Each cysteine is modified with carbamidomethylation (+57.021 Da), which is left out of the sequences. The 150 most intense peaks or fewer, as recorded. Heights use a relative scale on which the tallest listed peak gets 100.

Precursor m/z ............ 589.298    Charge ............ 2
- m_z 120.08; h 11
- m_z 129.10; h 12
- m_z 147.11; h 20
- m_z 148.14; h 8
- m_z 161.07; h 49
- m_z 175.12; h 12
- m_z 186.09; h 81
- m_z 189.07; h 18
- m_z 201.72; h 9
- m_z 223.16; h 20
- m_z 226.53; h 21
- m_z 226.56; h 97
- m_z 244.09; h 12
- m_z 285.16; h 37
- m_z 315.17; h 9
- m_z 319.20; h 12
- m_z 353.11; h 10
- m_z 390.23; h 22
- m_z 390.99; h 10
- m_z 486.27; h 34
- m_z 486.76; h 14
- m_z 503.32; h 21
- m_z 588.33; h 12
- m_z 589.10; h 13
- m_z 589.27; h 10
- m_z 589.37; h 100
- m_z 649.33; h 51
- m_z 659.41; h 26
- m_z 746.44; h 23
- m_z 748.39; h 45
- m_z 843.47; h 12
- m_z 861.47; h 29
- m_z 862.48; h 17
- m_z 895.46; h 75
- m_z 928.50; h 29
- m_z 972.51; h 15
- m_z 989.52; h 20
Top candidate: GMQDSGVLATAK
Conf.: 99%
Chemical formula: C48H84N14O18S
Share of listed intensity explained: 34%
Backbone bonds with an ion: 8 of 11
Neutral mass: 1176.581 Da
Explained peaks: 147.11 -> y1 +K | 319.20 -> y3 +TA | 390.23 -> y4 +A | 503.32 -> y5 +L | 659.41 -> y7 +GV | 746.44 -> y8 +S | 861.47 -> y9 +D | 989.52 -> y10 +Q | 189.07 -> b2 +GM | 129.10 -> y1-H2O | 843.47 -> y9-H2O | 972.51 -> y10-NH3 | 486.27 -> y10-H2O++ | 161.07 -> a2 | 486.76 -> y10-H2O++ isotope | 862.48 -> y9 isotope

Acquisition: The sample was obtained from Fomitopsis pinicola. The proteins were cleaved with trypsin. Data were collected on Orbitrap Exploris 480.